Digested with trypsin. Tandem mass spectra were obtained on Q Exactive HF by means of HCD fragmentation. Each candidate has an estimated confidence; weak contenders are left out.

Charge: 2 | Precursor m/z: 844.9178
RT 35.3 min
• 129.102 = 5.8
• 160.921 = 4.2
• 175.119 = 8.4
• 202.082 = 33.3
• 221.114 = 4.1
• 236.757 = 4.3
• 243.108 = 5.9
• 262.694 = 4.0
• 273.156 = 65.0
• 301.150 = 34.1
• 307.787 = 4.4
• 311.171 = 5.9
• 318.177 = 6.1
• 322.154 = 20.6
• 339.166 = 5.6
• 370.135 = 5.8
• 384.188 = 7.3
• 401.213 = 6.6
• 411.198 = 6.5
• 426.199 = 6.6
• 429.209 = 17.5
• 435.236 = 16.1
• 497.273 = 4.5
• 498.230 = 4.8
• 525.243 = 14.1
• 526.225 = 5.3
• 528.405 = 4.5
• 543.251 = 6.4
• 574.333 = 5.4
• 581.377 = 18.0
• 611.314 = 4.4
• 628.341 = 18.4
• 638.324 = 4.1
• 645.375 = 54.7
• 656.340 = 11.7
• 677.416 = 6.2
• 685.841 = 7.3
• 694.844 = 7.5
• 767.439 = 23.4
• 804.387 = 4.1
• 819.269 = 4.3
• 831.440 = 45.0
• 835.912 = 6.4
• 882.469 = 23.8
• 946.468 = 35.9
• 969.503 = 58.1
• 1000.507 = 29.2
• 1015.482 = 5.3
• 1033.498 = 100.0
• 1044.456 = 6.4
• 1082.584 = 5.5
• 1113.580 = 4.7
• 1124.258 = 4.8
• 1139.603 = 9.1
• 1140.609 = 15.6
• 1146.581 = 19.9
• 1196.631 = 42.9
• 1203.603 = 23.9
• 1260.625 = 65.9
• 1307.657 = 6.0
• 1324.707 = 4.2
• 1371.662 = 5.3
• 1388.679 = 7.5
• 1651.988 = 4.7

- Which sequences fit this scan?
    SGGVQGGISN(+0.98)GEPIIM(+15.99)R, probability 0.99

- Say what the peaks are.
  175.119 is y1, 202.082 is b3, 243.108 is internal QGG, 273.156 is a4, 301.150 is b4, 322.154 is y2, 401.213 is a5, 411.198 is b5-18, 429.209 is b5, 435.236 is y3, 525.243 is b7-18, 526.225 is b7-17, 543.251 is b7, 581.377 is y5-64, 628.341 is a8, 638.324 is b8-18, 645.375 is y5, 656.340 is b8, 685.841 is y13-18^2, 694.844 is y13^2, 767.439 is y7-64, 831.440 is y7, 835.912 is prec-18^2, 882.469 is y8-64, 946.468 is y8, 969.503 is y9-64, 1015.482 is y9-18, 1033.498 is y9, 1044.456 is b12, 1082.584 is y10-64, 1139.603 is y11-64, 1146.581 is y10, 1196.631 is y12-64, 1203.603 is y11, 1260.625 is y12, 1371.662 is y13-17, 1388.679 is y13

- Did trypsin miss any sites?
  None were missed.

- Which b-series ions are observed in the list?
  b3, b4, b5, b7, b8 and b12.

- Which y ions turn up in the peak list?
  y1, y2, y3, y5, y7, y8, y9, y10, y11, y12 and y13.